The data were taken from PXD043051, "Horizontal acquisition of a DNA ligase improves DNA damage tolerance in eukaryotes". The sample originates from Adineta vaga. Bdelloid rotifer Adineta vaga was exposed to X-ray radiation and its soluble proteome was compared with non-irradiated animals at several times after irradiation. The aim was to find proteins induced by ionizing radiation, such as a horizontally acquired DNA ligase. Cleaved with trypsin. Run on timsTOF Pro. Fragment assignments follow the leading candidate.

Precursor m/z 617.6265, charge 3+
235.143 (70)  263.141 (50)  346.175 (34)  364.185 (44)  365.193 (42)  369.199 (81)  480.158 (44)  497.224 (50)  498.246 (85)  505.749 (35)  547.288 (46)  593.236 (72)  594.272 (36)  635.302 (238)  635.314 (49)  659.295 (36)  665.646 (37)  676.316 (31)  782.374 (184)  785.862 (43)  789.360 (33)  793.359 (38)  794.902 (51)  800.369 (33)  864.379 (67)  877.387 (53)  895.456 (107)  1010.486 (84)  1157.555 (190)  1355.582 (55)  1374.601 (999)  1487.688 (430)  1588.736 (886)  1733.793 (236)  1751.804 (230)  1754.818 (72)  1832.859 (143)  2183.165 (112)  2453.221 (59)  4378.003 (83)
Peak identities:
y3: 369.199
y4: 498.246
y5: 635.302
y6: 782.374
y7: 895.456
y8: 1010.486
y8(2+): 505.749
y9: 1157.555
y10(2+): 659.295
y11: 1374.601
y12: 1487.688
y13: 1588.736
y14: 1751.804
b2: 263.141
b3: 364.185
y8-17(2+): 497.224
y13-18(2+): 785.862
y14-18: 1733.793
b3-18: 346.175
b6-18: 676.316
a2: 235.143
internal GC(cam)FD: 480.158
Proposed peptides:
1. VYTIGC(cam)FDLFHEGHR - 0.99
Intensity explained: 79% | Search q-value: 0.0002 | Precursor neutral mass: 1849.858 Da